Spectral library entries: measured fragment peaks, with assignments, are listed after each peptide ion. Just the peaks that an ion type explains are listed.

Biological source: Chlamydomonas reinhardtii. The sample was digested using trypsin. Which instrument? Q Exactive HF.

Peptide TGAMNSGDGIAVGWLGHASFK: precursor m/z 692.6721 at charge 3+
120.081/3 [immonium F]
147.113/2 [y1]
159.076/6 [b2]
159.091/2 [immonium W]
230.113/11 [b3]
381.211/4 [y3]
452.248/3 [y4]
589.307/8 [y5]
646.329/33 [y6]
759.409/27 [y7]
945.483/10 [y8]
1002.512/100 [y9]
1101.576/34 [y10]
1172.618/76 [y11]
Est. probability: 99%

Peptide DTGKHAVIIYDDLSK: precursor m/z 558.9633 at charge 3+
129.102/10 [y1-H2O]
234.144/9 [y2]
394.123/16 [internal-YDD]
462.254/13 [y4]
521.248/14 [b5-H2O]
577.284/21 [y5]
592.282/18 [b6-H2O]
610.293/41 [b6]
681.368/20 [a7]
709.362/71 [b7]
740.343/100 [y6]
822.448/79 [b8]
853.422/98 [y7]
966.510/26 [y8]
Est. probability: 99%

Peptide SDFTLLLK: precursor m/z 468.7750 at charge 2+
120.081/51 [immonium F]
129.102/30 [y1-H2O]
130.086/13 [y1-NH3]
147.112/26 [y1]
203.066/23 [b2]
260.196/35 [y2]
587.410/86 [y5]
734.485/100 [y6]
Est. probability: 99%